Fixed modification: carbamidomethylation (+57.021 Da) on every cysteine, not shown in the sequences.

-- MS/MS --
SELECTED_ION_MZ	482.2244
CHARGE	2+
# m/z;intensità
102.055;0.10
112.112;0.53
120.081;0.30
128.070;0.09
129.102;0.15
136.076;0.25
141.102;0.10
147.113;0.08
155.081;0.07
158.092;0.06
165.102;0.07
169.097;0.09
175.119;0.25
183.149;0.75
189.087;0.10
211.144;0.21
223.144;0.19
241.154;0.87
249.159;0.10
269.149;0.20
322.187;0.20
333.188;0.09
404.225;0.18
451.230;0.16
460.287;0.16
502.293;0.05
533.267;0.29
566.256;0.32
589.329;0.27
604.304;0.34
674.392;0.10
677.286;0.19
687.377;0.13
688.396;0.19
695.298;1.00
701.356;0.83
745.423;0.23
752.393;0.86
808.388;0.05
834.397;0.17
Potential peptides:
* (+26)-ELEDEFR, probability 85%
Precursor error: -0.3 ppm
Bonds covered: 6 of 6
Neutral mass: 962.434 Da
Fragment matches: y(1) (175.119); y(2) (322.187); y(3) (451.230); y(4) (566.256); y(5) (695.298); y(6) (808.388); b(2) (269.149); y(1)-17 (158.092); y(5)-18 (677.286); a(1) (128.070); a(2) (241.154); E immonium (102.055); F immonium (120.081)

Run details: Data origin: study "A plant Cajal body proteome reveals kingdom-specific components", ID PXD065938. The sample comes from Nicotiana benthamiana. Recorded for this sample: material: leaf nuclear fractions and isolated Cajal bodies; extract: fluorescence-activated sorted nuclei and particles, crosslink reversed; method: label-free, Orbitrap Exploris 480, top20 HCD; pooled peak list. Proteolysis was carried out with trypsin. Fragment peaks have been charge-reduced to 1+ wherever their charge could be determined.